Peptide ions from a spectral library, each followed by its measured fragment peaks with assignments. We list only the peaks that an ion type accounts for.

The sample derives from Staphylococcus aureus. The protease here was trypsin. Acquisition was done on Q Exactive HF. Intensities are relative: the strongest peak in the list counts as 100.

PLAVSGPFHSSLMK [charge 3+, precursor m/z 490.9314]
* (104.053) 12 [Imm-M]
* (110.072) 38 [Imm-H]
* (120.081) 38 [Imm-F]
* (129.102) 53 [y(1)-H2O]
* (130.086) 27 [y(1)-NH3]
* (147.113) 30 [y(1)]
* (183.149) 100 [a(2)]
* (211.144) 54 [b(2)]
* (278.154) 14 [y(2)]
* (282.181) 19 [b(3)]
* (565.301) 12 [y(5)]
* (702.362) 12 [y(6)]
* (1090.531) 12 [y(10)]
Conf.: 99%

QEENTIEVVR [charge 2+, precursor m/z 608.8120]
* (84.045) 71 [Imm-E-H2O]
* (86.097) 11 [Imm-L/I]
* (101.071) 16 [a(1)]
* (102.055) 45 [Imm-E]
* (158.093) 11 [y(1)-NH3]
* (175.119) 82 [y(1)]
* (216.098) 11 [internal-NT]
* (230.114) 28 [a(2)]
* (240.098) 49 [b(2)-H2O]
* (241.082) 50 [b(2)-NH3]
* (243.134) 9 [internal-IE]
* (257.161) 22 [y(2)-NH3]
* (258.109) 14 [b(2)]
* (274.187) 30 [y(2)]
* (369.141) 17 [b(3)-H2O]
* (373.256) 58 [y(3)]
* (484.288) 13 [y(4)-H2O]
* (502.298) 100 [y(4)]
* (585.214) 10 [b(5)-NH3]
* (599.807) 29 [parent-H2O++]
* (615.383) 62 [y(5)]
* (716.430) 44 [y(6)]
* (813.448) 18 [y(7)-NH3]
* (826.358) 10 [b(7)-H2O]
* (830.473) 42 [y(7)]
* (941.506) 10 [y(8)-H2O]
* (942.497) 12 [y(8)-NH3]
* (959.516) 55 [y(8)]
* (1088.558) 11 [y(9)]
Conf.: 99%